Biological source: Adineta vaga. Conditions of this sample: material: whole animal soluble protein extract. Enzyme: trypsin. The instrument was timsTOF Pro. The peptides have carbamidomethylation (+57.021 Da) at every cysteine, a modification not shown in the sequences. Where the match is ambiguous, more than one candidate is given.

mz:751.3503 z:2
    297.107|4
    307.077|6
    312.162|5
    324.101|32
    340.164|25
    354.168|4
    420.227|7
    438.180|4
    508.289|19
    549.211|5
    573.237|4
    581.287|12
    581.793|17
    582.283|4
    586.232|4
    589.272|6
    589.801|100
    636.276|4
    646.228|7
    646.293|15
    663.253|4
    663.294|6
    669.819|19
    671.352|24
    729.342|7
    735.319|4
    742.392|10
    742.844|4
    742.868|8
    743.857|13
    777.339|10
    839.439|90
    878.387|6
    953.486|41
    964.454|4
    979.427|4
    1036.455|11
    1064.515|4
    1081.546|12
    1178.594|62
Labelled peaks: 324.101 = b2 | 340.164 = int(PQN) | 420.227 = y7++ | 508.289 = y4 | 549.211 = b4 | 581.287 = y10-NH3++ | 581.793 = y10-NH3++ isotope | 589.801 = y10++ | 646.228 = b5-NH3 | 663.253 = b5 | 669.819 = y11++ | 671.352 = y5 | 742.392 = y6 | 742.844 = precursor-NH3++ | 839.439 = y7 | 953.486 = y8 | 1064.515 = y9-NH3 | 1081.546 = y9 | 1178.594 = y10
Match: YCPQNPAYGLYR
Confidence: 0.99
Elemental formula: C68H96N18O19S
Mass error: +2.7 ppm
Intensity explained: 79%
Backbone bonds with an ion: 8 of 11
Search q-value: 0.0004